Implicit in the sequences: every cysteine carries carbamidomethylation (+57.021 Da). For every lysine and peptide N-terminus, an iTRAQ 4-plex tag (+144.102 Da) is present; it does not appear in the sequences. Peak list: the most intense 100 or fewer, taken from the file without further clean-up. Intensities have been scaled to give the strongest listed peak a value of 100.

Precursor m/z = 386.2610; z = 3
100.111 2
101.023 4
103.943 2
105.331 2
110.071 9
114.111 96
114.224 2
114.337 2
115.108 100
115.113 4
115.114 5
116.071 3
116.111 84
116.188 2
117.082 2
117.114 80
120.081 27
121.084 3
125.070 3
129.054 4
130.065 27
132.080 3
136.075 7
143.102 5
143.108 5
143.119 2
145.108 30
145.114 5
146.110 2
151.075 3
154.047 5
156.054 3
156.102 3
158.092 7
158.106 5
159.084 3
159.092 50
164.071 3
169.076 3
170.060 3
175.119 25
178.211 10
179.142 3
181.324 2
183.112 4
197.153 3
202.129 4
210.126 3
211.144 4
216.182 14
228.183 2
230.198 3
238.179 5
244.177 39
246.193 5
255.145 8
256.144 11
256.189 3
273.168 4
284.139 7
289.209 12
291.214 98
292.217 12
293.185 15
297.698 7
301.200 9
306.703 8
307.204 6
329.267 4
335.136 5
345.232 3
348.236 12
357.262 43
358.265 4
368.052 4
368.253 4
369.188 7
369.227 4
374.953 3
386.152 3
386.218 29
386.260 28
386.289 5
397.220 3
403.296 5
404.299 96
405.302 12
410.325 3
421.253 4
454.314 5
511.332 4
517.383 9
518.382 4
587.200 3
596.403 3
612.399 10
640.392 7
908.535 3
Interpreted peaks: 291.214 y1 +K, 404.299 y2 +L, 517.383 y3 +I, 244.177 b1 +V, 357.262 b2 +L, 454.314 b3 +P, 640.392 b4 +W, 386.289 y2-H2O, 216.182 a1, 329.267 a2, 612.399 a4, 386.260 precursor+++, 211.144 int LP, 256.144 int PW-CO, 284.139 int PW, 397.220 int LPW, 159.092 imm W, 145.108 whole tag, 114.111 reporter ion, 115.108 reporter ion, 115.113 reporter ion, 115.114 reporter ion, 116.111 reporter ion, 117.114 reporter ion, 146.110 whole tag isotope, 292.217 y1 isotope, 358.265 b2 isotope, 405.302 y2 isotope, 518.382 y3 isotope
Match: VLPWILK
Reliability: almost certain, 98%
Competing matches: -
Chemical formula: C53[13C]6H97N11[15N]2O10 | Matched intensity: 69% | Backbone bonds with an ion: 6 of 6 | Protein match: Ovochymase-2 (Ovch2, Q7M761) | Taxon: Mus musculus | Observed mass: 1155.761 Da | Residues whose order the peaks leave open: none

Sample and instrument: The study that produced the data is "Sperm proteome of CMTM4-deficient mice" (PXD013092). The sample is from Mus musculus. Sample details: material: sperm; itraq mix: Cmtm4 knockout and wild type. The digest was prepared with trypsin. Mass spectrometer used: Q Exactive.